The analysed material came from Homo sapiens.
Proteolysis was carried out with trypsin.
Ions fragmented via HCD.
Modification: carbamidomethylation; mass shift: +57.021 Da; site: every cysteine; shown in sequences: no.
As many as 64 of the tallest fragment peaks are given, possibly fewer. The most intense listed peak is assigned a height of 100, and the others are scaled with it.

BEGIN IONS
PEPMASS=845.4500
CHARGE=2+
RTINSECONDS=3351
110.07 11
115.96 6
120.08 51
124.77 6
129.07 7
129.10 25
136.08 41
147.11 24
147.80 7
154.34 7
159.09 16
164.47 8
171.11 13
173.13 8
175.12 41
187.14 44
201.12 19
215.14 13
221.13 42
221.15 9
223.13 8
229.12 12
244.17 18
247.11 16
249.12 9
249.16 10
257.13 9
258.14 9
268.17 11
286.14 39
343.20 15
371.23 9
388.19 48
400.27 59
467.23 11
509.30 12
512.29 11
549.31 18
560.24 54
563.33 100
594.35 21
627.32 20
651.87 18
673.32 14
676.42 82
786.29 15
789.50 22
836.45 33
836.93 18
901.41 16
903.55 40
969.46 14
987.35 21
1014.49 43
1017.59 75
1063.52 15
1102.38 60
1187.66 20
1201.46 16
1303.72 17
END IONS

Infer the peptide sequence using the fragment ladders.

Since the precursor at m/z 845.4500 has charge 2+, its neutral mass is 1688.885 Da.

Take water plus a proton (19.018) as the start and read the y series from the C-terminus:
y1 147.11: +128.09 = K
y2 244.17: +97.06 = P
y3 400.27: +156.10 = R
y4 563.33: +163.06 = Y
y5 676.42: +113.09 = L/I
y6 789.50: +113.08 = L/I
y7 903.55: +114.05 = N
y8 1017.59: +114.04 = N
Taking the last y ion from MH+ leaves 672.30 = residues not identified by this step

b-ion ladder, read starting at the N-terminus, from a single proton (1.007):
b? 388.19: +387.18 = residues not identified by this step
b? 560.24: +172.05 = a gap consistent with D + G
b? 673.32: +113.08 = L/I
b? 901.41: +228.09 = a gap consistent with M + P, or N + N
b? 1014.49: +113.08 = L/I

Partial sequence: [387.18][172.05]LNNLLYRPK. Each L may be isoleucine.

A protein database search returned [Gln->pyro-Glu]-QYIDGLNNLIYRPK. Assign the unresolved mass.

387.18: [Gln->pyro-Glu]-QYI, 387.179 by calculation
172.05: DG, 172.048 by calculation
Peptide mass: 1688.889 Da (calculated).

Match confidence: 0.99
Peaks accounted for:
129.10: y1-H2O
136.08: imm. Y
147.11: y1
171.11: GL internal
201.12: ID-CO internal
229.12: ID internal
244.17: y2
247.11: a2
286.14: IDG internal
388.19: b3
400.27: y3
509.30: y8++
560.24: b5
563.33: y4
594.35: y10++
651.87: y11++
673.32: b6
676.42: y5
789.50: y6
836.45: precursor-H2O++
901.41: b8
903.55: y7
1014.49: b9
1017.59: y8